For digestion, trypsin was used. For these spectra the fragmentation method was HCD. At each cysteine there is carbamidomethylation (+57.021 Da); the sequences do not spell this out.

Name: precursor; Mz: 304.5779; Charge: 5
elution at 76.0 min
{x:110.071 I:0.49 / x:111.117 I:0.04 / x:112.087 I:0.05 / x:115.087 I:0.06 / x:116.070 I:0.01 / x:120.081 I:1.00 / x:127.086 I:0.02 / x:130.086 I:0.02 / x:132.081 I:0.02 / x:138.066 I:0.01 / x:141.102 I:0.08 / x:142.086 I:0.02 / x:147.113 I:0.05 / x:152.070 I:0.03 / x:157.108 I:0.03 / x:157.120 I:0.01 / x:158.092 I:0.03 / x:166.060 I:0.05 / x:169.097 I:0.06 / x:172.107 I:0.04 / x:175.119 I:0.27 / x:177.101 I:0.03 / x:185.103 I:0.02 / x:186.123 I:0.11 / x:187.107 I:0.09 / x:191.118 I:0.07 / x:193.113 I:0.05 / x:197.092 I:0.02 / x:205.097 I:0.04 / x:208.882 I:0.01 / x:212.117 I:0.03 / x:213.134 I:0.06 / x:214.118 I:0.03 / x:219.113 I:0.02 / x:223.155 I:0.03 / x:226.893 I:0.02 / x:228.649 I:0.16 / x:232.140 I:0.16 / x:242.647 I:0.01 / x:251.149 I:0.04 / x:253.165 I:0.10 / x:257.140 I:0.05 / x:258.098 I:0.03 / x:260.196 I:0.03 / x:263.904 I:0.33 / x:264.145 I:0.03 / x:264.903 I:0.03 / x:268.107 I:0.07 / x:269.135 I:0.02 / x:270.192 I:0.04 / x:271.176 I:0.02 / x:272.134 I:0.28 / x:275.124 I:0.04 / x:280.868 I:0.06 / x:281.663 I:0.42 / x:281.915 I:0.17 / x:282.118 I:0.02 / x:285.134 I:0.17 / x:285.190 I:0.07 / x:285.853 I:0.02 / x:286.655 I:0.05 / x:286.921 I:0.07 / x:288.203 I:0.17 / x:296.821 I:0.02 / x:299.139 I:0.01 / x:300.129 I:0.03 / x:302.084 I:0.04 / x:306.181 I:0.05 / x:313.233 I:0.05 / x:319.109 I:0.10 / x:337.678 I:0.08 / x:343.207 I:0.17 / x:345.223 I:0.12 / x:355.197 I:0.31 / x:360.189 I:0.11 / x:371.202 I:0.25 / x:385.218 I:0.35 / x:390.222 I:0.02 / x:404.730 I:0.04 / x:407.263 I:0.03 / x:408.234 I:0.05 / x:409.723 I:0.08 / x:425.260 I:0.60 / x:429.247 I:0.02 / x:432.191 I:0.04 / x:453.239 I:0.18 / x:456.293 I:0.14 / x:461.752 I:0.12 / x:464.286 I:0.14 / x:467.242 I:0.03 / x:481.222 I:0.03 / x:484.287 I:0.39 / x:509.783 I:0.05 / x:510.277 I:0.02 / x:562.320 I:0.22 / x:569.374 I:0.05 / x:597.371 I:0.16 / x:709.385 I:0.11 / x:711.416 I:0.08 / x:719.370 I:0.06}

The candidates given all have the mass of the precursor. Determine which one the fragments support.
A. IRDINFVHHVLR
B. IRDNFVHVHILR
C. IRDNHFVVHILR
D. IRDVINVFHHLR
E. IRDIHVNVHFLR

It's D: IRDVINVFHHLR. b and y ions matched: 5 for A, 5 for B, 5 for C, 17 for D and 5 for E.

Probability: 0.99
Ion assignments: 110.071 -> immonium H; 112.087 -> immonium R-NH3; 120.081 -> immonium F; 127.086 -> b2-NH3 2+; 157.108 -> y1-H2O; 158.092 -> y1-NH3; 175.119 -> y1; 186.123 -> NV-CO internal; 193.113 -> b3 2+; 213.134 -> y3 2+; 214.118 -> NV internal; 223.155 -> HL-CO internal; 242.647 -> b4 2+; 251.149 -> HL internal; 253.165 -> b2-NH3; 257.140 -> FH-CO internal; 270.192 -> b2; 271.176 -> y2-NH3; 272.134 -> RD internal; 275.124 -> HH internal; 281.663 -> y4 2+; 285.134 -> FH internal; 288.203 -> y2; 355.197 -> y5 2+; 371.202 -> RDV internal; 385.218 -> b3; 404.730 -> y6 2+; 408.234 -> y3-NH3; 425.260 -> y3; 453.239 -> y7-NH3 2+; 456.293 -> a4; 461.752 -> y7 2+; 484.287 -> b4; 509.783 -> y8-NH3 2+; 562.320 -> y4; 569.374 -> a5; 597.371 -> b5; 709.385 -> y5; 711.416 -> b6